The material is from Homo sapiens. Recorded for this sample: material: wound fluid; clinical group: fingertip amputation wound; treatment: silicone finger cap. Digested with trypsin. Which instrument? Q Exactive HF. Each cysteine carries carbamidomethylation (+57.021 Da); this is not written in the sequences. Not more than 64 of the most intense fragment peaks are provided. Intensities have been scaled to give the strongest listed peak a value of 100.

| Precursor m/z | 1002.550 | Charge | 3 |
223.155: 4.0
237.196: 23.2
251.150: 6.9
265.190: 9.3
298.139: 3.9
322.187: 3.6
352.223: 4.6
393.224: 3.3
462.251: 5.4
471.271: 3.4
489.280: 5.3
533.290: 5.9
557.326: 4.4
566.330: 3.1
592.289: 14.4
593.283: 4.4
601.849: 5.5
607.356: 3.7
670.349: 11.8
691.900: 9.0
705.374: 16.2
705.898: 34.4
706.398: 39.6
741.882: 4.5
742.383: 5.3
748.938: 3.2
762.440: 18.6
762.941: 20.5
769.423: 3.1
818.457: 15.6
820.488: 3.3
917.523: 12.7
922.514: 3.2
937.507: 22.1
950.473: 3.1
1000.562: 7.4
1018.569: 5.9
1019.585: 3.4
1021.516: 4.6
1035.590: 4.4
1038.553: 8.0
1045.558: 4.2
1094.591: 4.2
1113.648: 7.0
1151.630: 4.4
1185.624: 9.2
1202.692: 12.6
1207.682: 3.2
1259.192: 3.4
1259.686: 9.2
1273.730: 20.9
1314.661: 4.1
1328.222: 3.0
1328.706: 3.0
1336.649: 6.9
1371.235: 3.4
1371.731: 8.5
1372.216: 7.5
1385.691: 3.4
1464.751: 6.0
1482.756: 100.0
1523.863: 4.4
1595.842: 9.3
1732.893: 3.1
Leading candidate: unidentified
Neutral mass: 3004.628 Da